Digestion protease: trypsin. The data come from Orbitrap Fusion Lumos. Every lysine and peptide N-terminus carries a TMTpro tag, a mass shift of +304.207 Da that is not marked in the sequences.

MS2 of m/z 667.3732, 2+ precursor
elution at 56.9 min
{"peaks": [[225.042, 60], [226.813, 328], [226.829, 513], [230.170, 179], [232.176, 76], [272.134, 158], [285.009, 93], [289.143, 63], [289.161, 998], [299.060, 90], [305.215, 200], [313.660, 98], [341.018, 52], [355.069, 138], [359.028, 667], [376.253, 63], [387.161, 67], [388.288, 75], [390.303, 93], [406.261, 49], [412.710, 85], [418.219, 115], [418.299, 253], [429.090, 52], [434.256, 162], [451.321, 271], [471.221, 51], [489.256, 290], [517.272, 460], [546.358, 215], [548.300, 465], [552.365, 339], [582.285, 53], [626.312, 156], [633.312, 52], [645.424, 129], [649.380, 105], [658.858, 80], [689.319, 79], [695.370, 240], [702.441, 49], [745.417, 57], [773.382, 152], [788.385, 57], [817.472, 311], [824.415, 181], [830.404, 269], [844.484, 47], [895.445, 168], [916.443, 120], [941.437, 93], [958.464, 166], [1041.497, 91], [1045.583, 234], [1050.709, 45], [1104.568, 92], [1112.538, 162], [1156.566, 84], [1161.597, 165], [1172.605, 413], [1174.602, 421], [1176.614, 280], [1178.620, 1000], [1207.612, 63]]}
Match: LQVGDLDNR
Confidence: 99%
Formula: C50[13C]7H97N15[15N]2O19; Calculated mass: 1332.7322 Da; Precursor error: -0.3 ppm; Order not shown by the fragments: L6-D7, N8-R9
Annotated peaks:
mz,ion
272.134,y2-17
289.161,y2
305.215,intact tag
387.161,y3-17
390.303,a1
418.299,b1
517.272,y4
546.358,b2
645.424,b3
658.858,parent-17(2+)
689.319,y6
702.441,b4
788.385,y7
817.472,b5
916.443,y8
1045.583,b7
Another precursor seems to contribute: ENFEAM(ox)QGFHAGWR [z=3] - y3 418.219, y4 489.256, b2 548.300, y5 626.312, b3 695.370, y6 773.382, y7 830.404, b5 895.445, y8 958.464